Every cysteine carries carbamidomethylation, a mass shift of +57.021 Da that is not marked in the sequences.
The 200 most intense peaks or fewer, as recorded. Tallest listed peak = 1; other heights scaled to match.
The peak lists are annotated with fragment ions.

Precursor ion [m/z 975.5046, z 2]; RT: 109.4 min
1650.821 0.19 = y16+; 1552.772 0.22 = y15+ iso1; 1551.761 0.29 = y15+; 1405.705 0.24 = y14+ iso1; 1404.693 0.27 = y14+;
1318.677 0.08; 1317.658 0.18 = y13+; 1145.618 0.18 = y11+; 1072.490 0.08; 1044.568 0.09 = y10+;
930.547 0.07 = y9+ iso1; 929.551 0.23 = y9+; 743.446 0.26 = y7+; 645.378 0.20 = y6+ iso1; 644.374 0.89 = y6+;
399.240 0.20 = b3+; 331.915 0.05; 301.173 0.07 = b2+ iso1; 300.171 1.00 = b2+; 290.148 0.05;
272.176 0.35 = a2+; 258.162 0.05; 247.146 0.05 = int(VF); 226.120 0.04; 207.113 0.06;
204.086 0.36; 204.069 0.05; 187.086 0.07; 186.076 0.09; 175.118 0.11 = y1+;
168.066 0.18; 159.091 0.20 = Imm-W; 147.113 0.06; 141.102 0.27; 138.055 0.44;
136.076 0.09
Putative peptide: IWVFSGDTDSVVPVTATR
Probability: 0.99
Runners-up: none found
Explained intensity: 72% | Bonds covered: 10 of 17 | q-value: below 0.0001

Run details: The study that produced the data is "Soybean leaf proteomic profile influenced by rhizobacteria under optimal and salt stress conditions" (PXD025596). Sample species: Glycine max. Sample conditions: material: leaf; setting: growth chamber, vermiculite; time: 28 days after planting. Digestion protease: trypsin. Acquisition was done on Q Exactive HF.